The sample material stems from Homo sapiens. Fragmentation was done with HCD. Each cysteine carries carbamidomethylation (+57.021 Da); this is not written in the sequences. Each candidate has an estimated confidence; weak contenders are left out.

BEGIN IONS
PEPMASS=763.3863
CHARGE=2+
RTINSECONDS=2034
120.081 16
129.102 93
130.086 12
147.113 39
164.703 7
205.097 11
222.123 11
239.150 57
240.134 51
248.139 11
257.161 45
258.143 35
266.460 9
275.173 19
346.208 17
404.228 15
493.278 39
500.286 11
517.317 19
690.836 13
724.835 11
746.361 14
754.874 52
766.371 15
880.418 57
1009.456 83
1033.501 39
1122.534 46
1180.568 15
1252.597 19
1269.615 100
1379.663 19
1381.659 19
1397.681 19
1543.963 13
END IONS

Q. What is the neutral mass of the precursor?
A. From (m/z − 1.00728) × 2 we get 1524.758 Da.

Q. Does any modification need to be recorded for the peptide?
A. No, nothing to report.

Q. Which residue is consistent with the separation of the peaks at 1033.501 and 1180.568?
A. The residue matching the gap of 147.067 is phenylalanine (F), residue mass 147.068.

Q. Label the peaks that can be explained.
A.
mz,ion
147.113,y1 +K
275.173,y2 +Q
346.208,y3 +A
493.278,y4 +F
766.371,y7 +GSE
880.418,y8 +N
1009.456,y9 +E
1122.534,y10 +I
1269.615,y11 +F
1397.681,y12 +Q
257.161,b2 +KQ
404.228,b3 +F
517.317,b4 +I
1033.501,b9
1180.568,b10 +F
1379.663,b12 +AQ
129.102,y1-H2O
130.086,y1-NH3
258.143,y2-NH3
1252.597,y11-NH3
690.836,y12-NH3^2
239.150,b2-H2O
240.134,b2-NH3
500.286,b4-NH3
754.874,prec-NH3^2
120.081,F immonium

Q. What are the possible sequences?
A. KQFIENGSEFAQK (very high)

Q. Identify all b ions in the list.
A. b2, b3, b4, b9, b10 and b12.